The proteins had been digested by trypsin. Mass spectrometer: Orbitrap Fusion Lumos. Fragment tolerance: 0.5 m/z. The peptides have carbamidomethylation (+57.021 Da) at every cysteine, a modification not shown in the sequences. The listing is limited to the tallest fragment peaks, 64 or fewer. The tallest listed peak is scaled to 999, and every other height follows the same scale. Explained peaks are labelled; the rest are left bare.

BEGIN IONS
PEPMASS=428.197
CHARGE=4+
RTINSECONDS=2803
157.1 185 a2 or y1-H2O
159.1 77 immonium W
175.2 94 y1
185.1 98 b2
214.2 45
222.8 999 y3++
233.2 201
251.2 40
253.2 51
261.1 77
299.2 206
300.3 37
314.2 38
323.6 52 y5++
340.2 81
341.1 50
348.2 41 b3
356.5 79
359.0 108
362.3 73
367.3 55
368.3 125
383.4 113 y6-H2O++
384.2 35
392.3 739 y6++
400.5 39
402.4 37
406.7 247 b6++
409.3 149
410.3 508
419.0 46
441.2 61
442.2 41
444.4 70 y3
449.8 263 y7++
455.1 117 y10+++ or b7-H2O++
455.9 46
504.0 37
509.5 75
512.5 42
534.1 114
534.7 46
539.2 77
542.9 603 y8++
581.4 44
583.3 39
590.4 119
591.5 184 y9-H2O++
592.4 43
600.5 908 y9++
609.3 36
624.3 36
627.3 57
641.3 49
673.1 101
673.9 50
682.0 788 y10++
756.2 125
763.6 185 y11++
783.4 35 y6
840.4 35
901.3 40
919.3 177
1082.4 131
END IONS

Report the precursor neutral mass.
1708.759 Da, from (m/z − 1.00728) × 4.

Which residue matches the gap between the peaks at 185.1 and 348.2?
The distance between the peaks is 163.1, which fits the residue mass of tyrosine (Y), 163.1.

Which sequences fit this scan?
{"SPYYDWDHSDLRR": 0.99}

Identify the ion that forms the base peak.
m/z 222.8 is due to y3++, that is, the last 3 residues (LRR), charge 2+.